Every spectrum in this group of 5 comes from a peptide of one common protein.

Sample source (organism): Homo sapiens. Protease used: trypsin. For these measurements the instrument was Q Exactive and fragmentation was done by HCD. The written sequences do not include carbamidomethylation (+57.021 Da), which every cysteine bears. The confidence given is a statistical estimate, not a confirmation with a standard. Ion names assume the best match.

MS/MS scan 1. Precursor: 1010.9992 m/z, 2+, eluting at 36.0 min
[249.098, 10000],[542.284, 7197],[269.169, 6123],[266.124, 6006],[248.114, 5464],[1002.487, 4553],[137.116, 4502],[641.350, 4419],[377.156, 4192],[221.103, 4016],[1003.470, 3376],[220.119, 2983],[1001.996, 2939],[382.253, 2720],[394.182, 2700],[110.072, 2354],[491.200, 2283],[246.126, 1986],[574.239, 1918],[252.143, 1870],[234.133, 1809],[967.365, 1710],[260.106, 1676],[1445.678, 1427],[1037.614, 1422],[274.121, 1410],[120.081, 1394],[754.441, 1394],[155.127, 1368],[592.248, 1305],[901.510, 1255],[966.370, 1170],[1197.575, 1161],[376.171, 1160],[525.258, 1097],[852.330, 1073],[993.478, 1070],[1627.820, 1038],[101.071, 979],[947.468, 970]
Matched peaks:
  249.098 b2-NH3+
  542.284 y4+
  269.169 y2+
  266.124 b2+
  248.114 b2-H2O+
  1002.487 p-NH3++
  137.116 y1-H2O+
  641.350 y5+
  377.156 b3-NH3+
  1001.996 p-H2O++
  382.253 y3+
  394.182 b3+
  110.072 imm(H)
  491.200 b4-NH3+
  246.126 internal CL-CO
  252.143 y2-NH3+
  967.365 b8-NH3+
  260.106 internal VC
  1037.614 y8+
  274.121 internal CL
  120.081 imm(F)
  754.441 y6+
  155.127 y1+
  592.248 b5-NH3+
  901.510 y7+
  966.370 b8-H2O+
  376.171 b3-H2O+
  525.258 y4-NH3+
  852.330 b7-NH3+
  1627.820 y13+
  101.071 a1+
Leading candidate: QHQNTMEDK(+8.01)FIVCLNK(+8.01) (prob. 99%)

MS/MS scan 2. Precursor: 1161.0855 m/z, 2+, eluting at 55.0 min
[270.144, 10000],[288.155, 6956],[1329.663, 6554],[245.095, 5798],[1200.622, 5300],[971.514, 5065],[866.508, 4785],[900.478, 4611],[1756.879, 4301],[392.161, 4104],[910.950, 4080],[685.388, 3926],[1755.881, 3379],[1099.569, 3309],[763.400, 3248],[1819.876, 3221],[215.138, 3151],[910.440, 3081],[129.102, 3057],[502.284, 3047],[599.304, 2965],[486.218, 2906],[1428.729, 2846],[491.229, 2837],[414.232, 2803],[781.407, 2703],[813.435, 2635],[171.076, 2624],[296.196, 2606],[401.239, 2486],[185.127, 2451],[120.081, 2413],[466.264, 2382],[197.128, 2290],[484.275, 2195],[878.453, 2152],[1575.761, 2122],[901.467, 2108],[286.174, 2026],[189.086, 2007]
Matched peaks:
  270.144 b3-H2O+
  288.155 b3+
  1329.663 y12+
  245.095 internal PM(+15.99)
  1200.622 y11+
  971.514 y9+
  900.478 y8+
  1756.879 y16-CH4SO+ 13C
  392.161 internal PM(+15.99)F
  685.388 y6+
  1755.881 y16-CH4SO+
  1099.569 y10+
  1819.876 y16+
  215.138 internal LT
  910.440 y16++
  502.284 b5+
  1428.729 y13+
  491.229 internal PM(+15.99)FV
  414.232 y3+
  813.435 y7+
  171.076 b2-H2O+
  401.239 b4+
  185.127 y1+
  120.081 imm(F)
  197.128 internal LT-H2O
  484.275 b5-H2O+
  286.174 y2+
  189.086 b2+
Leading candidate: STVLTPM(+15.99)FVETQASQGTLQTR(+10.01) (prob. 98%)

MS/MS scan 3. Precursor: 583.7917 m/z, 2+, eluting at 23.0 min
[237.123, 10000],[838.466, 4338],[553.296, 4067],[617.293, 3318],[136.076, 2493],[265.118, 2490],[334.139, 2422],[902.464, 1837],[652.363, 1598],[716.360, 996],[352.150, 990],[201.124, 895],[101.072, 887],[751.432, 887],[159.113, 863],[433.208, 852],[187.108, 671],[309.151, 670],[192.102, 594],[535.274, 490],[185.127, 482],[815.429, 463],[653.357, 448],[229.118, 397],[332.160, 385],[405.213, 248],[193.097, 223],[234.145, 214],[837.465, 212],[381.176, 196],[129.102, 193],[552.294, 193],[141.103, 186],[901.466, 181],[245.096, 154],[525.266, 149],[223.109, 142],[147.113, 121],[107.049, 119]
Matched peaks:
  237.123 a2+
  838.466 y8-CH4SO+
  553.296 y5-CH4SO+
  617.293 y5+
  136.076 imm(Y)
  265.118 b2+
  334.139 b3-H2O+
  902.464 y8+
  652.363 y6-CH4SO+
  716.360 y6+
  352.150 b3+
  751.432 y7-CH4SO+
  159.113 internal SV-CO
  433.208 b4-H2O+
  187.108 internal SV
  309.151 y5++
  185.127 y1+
  815.429 y7+
  245.096 internal PM(+15.99)
Leading candidate: TYSVVPM(+15.99)TSR(+10.01) (prob. 98%)

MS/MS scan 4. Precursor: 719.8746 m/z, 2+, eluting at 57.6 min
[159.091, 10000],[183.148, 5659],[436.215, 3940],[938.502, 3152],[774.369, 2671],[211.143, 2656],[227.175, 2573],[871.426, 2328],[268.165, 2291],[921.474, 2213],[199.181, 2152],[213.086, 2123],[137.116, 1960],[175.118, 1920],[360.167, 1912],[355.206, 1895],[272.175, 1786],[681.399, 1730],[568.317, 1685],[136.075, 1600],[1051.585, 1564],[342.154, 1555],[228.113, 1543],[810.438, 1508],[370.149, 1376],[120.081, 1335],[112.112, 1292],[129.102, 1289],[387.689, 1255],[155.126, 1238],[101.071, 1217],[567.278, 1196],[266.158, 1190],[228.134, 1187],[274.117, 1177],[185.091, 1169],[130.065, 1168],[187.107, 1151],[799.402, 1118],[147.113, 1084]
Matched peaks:
  159.091 imm(W)
  938.502 y8+
  871.426 b8+
  921.474 y8-NH3+
  137.116 y1-H2O+
  355.206 y3+
  681.399 y6+
  568.317 y5+
  1051.585 y9+
  810.438 y7+
  370.149 b4-H2O+
  155.126 y1+
  101.071 imm(Q)
  266.158 y2-H2O+
Leading candidate: GGSWIQEINVAEK(+8.01) (prob. 99%)

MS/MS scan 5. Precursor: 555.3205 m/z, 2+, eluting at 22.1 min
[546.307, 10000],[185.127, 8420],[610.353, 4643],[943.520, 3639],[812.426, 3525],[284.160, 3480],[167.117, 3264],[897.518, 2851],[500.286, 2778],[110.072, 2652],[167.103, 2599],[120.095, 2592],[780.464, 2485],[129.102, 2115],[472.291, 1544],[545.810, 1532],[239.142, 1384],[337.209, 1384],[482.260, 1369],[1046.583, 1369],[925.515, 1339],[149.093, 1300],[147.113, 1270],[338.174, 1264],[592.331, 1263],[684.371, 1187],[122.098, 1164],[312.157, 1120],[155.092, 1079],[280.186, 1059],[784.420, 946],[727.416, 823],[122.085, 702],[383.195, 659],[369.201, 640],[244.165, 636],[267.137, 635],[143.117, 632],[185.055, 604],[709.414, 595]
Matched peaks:
  546.307 p-H2O++
  185.127 y1+
  610.353 y6+
  943.520 y9+
  812.426 b8+
  284.160 internal VPS
  167.117 y1-H2O+
  897.518 a9+
  500.286 b4+
  780.464 y8+
  472.291 a4+
  925.515 b9+
  684.371 b6+
  369.201 b7-H2O++
  709.414 y7+
Leading candidate: R(+10.01)YAVPSAGLR(+10.01) (prob. 99%)

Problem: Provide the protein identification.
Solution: DNA-dependent protein kinase catalytic subunit (PRKDC, P78527).